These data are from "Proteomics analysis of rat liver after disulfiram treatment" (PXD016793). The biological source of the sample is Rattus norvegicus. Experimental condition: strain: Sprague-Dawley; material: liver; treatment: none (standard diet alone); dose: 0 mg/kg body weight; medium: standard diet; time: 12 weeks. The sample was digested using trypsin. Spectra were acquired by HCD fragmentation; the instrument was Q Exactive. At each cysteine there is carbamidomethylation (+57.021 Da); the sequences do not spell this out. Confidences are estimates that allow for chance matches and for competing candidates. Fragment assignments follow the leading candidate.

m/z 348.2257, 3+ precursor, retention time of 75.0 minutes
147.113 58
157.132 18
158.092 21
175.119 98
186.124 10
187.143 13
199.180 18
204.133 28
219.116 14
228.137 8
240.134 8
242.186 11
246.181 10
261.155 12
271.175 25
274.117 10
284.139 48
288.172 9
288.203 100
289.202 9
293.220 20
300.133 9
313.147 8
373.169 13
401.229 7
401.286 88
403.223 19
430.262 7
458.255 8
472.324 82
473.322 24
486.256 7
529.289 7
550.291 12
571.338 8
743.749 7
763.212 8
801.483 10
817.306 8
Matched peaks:
288.20 → y2+
175.12 → y1+
401.29 → y3+
472.32 → y4+
271.18 → y2-NH3+
158.09 → y1-NH3+
242.19 → b2+
801.48 → y7+
458.26 → b4+
571.34 → b5+
430.26 → a4+
Possible identities: {"IKESLALLR": "99%"}
Calculated mass: 1041.6546 Da
Precursor error: +0.6 ppm
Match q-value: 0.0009
Taxon: Rattus norvegicus
Neutral mass: 1041.655 Da
Stretches of unproven order: I1-K2, E3-S4